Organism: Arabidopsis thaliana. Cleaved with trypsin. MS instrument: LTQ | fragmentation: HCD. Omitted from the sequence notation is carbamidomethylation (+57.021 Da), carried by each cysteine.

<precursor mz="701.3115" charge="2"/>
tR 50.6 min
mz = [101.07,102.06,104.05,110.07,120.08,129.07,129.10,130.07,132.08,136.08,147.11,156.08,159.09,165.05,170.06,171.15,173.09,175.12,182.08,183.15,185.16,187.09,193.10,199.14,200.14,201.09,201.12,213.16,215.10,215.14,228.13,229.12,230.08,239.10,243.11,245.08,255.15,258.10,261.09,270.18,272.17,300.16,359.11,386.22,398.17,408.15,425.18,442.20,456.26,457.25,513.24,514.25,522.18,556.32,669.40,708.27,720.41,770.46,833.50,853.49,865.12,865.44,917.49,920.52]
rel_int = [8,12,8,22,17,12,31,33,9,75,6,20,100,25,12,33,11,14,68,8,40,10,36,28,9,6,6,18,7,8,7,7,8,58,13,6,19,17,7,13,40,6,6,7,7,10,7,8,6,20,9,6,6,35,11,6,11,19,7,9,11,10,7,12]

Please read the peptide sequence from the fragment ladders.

A neutral mass of 1400.608 Da follows from the precursor at m/z 701.3115 with charge 2+.

y ladder, read from the C-terminal end, beginning with water plus a proton (19.018):
y1 182.08: +163.06 = Y
y2 239.10: +57.02 = G
y3 425.18: +186.08 = W
Mass difference, last y ion to MH+: 976.44 = a gap that this step does not resolve

b fragments, read from the N-terminus, starting with one proton (1.007):
b2 199.14: +198.13 = a gap consistent with V + V
b3 270.18: +71.04 = A
b4 456.26: +186.08 = W

The complement of y 425.18 lies 521.18 from b 456.26: a gap that this step does not resolve

Putting the steps together: <gap 198.13>AW<gap 521.18>WGY. This is not a full sequence.

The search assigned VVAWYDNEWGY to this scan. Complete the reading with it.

VV weighs 198.137, for the gap of 198.13.
YDNE weighs 521.176, for the gap of 521.18.
The whole peptide comes to 1400.604 Da, against 1400.608 measured.

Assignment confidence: 99%
Interpreted peaks: imm(E) 102.06; imm(Y) 136.08; imm(W) 159.09; a2 171.15; y1 182.08; b2 199.14; y2 239.10; b3 270.18; y3 425.18; b4 456.26; internal YDNE 522.18